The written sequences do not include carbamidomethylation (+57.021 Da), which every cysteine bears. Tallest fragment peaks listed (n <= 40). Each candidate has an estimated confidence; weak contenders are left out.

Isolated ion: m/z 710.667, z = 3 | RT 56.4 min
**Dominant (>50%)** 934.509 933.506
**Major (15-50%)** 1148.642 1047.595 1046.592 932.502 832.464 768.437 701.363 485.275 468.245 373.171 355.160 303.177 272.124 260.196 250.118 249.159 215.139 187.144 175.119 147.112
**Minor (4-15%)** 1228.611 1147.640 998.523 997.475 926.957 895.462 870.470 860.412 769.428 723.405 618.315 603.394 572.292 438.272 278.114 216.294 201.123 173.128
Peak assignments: y1 +K (147.11), y3 +YK (438.27), y6 +DAV (723.41), y7 +F (870.47), y8 +Q (998.52), y10 +TE (1228.61), y15²⁺ (926.96), b2 +NY (278.11), a2 (250.12)
Assignment: NYFTM(ox)TQTEQFDAVYKK, good
Mods: oxidation on M5 | Monoisotopic mass: 2128.9776 Da | Cleavages seen: 7 of 16 | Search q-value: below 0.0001 | Species: Mus musculus | Measured neutral mass: 2128.979 Da

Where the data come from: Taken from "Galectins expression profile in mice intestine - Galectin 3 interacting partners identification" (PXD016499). The origin of the sample is Mus musculus. Experimental condition: strain: C57BL/6; material: jejunum enterocytes. Digestion was done with trypsin. Spectra were acquired by HCD fragmentation.